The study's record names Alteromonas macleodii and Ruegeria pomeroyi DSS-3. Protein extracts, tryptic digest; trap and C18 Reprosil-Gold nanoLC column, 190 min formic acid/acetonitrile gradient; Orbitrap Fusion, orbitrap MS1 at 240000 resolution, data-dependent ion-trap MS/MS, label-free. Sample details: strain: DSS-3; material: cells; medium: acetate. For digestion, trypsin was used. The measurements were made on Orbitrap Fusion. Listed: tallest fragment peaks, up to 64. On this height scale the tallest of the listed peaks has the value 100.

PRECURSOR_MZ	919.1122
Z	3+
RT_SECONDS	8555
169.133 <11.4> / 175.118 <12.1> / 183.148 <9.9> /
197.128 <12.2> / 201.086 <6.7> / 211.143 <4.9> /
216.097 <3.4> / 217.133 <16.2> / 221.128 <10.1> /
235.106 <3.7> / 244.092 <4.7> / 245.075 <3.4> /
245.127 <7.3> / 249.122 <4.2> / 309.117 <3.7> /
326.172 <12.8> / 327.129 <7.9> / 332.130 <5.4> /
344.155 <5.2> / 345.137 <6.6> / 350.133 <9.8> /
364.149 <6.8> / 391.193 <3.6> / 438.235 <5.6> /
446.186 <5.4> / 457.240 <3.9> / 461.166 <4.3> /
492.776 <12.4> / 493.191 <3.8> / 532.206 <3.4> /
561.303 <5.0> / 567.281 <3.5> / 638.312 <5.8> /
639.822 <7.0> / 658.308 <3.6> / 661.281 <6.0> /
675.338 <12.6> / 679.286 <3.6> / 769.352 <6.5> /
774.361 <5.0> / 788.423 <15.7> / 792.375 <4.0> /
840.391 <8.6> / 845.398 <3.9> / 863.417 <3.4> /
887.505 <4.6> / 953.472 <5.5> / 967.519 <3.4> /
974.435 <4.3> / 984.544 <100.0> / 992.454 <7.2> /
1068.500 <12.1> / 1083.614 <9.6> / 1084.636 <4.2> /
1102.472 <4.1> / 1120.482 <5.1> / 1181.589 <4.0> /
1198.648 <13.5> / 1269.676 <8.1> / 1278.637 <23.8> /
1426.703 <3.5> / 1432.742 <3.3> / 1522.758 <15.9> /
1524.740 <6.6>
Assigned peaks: 169.13 -> int VP-28 | 175.12 -> y1 | 197.13 -> int VP | 201.09 -> int AE | 221.13 -> a2 | 235.11 -> int YA | 245.08 -> int DE | 249.12 -> b2 | 350.13 -> int YAD | 364.15 -> b3 | 391.19 -> y3 | 461.17 -> int EMAE | 492.78 -> y9^2 | 493.19 -> b4 | 561.30 -> y5 | 658.31 -> y6-17 | 661.28 -> b6-18 | 675.34 -> y6 | 679.29 -> b6 | 774.36 -> b7-18 | 788.42 -> y7 | 792.38 -> b7 | 845.40 -> b8-18 | 863.42 -> b8 | 967.52 -> y9-17 | 974.44 -> b9-18 | 984.54 -> y9 | 992.45 -> b9 | 1083.61 -> y10 | 1198.65 -> y11 | 1269.68 -> y12 | 1432.74 -> y13
Rank 1: TFDESVLAEMAEYADVPVINGLTDR
Estimated confidence: 99%
Chemical formula: C120H187N29O43S
Calculated monoisotopic mass: 2754.3058 Da
Error: +3.2 ppm
Cleavages seen: 17 of 24
From protein: Ornithine carbamoyltransferase (argF, Q5LUT9)
Location: 108-132
Observed mass: 2754.315 Da
Residues the ladder does not order: T1-F2, S5-V6, M10-E12, P17-V18, G21-L22, T23-D24
Likely also present: QSQISMTTQDLPFPIDLAMAESGFK, charge 3, m/z 919.11; its peaks: 216.10 -> b2 | 344.16 -> b3 | 438.24 -> y4 | 457.24 -> b4 | 638.31 -> y6 | 769.35 -> y7 | 840.39 -> y8 | 953.47 -> y9 | 1068.50 -> y10 | 1181.59 -> y11 | 1278.64 -> y12 | 1522.76 -> y14